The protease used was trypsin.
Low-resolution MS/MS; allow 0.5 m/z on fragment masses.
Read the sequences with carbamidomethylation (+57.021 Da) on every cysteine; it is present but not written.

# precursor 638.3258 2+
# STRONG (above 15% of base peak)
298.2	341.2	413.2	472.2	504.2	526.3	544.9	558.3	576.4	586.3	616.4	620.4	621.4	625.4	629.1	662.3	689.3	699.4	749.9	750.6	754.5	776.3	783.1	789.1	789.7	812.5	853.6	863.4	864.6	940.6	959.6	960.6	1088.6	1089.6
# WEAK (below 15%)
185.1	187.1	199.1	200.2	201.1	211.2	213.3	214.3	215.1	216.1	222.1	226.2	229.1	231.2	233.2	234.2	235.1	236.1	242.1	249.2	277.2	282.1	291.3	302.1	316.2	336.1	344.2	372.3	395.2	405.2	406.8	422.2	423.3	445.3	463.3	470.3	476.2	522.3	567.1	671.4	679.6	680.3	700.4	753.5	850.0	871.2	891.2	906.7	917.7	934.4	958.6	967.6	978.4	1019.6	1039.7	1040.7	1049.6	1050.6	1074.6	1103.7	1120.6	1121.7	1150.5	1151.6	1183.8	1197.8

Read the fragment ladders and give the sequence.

For precursor m/z 638.3258 and charge 2+: neutral mass 1274.637 Da.

y ladder, read from the C-terminal end, beginning with water plus a proton (19.018):
y? 298.2: +279.2 = a gap (residues unknown)
y? 413.2: +115.0 = D
y? 526.3: +113.1 = L/I
y? 625.4: +99.1 = V
y? 754.5: +129.1 = E
y? 853.6: +99.1 = V
y? 940.6: +87.0 = S
y? 1103.7: +163.1 = Y
Delta (MH+ - last y): 171.9 = a gap consistent with A + T, or D + G

b series from the N-terminal end, starting value H+ (1.007):
b? 336.1: +335.1 = a gap (residues unknown)
b? 423.3: +87.2 = S
b? 522.3: +99.0 = V
b? 863.4: +341.1 = a gap (residues unknown)
b? 978.4: +115.0 = D
Last b ion to whole peptide (MH+, less water): 279.2 = a gap (residues unknown)

These singly charged ions give only part of the sequence: [gap 171.9]YSVEVLD[gap 279.2]. L = Leu or Ile.

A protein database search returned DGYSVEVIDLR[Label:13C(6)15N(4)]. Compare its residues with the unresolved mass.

Gap 171.9 -> DG (172.048)
Gap 279.2 -> LR[Label:13C(6)15N(4)] (279.193)
Total: 1274.638 Da calculated, 1274.637 Da from the precursor.

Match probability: 99%
Assigned peaks: 754.5 = y6; 629.1 = p-H2O^2; 625.4 = y5; 940.6 = y8; 853.6 = y7; 526.3 = y4; 413.2 = y3; 504.2 = b5-H2O; 863.4 = b8; 298.2 = y2; 978.4 = b9; 423.3 = b4; 522.3 = b5; 1103.7 = y9; 405.2 = b4-H2O; 336.1 = b3